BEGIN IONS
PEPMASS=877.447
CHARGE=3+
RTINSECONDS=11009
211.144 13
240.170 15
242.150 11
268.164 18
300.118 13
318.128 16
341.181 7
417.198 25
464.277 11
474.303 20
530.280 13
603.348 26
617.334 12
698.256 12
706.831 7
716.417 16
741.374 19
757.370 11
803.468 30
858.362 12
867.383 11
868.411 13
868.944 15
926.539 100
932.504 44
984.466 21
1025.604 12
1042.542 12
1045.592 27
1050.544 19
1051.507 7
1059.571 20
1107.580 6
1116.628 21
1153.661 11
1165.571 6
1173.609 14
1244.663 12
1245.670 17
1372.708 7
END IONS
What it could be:
- STEVLPEKTDAVNEALESLESVLR isolated at M+1 (confidence 0.55)
- STEVLPEKTDAVN(+0.98)EALESLESVLR (confidence 0.30)
Protein: Utrophin (UTRN, P46939)
Protein positions: 1258-1281
Organism: Homo sapiens
Fragment annotation for the leading candidate:
- y(4), 474.303
- y(5), 603.348
- y(6), 716.417
- y(7), 803.468
- y(8), 932.504
- y(9), 1045.592
- y(10), 1116.628
- y(11), 1245.670
- y(19)++, 1050.544
- b(3), 318.128
- b(4), 417.198
- b(5), 530.280
- b(14)++, 757.370
- b(3)-H2O, 300.118
- internal LP, 211.144

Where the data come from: Sample from Homo sapiens. The sample: material: colon mucosal biopsy (sigmoid colon); clinical group: healthy; treatment: RNAlater; time: 0 min before stabilization; method: label-free nanoLC-MS/MS, Q Exactive Plus, positive HCD. Digestion of the proteins employed trypsin. Which fragmentation method? HCD.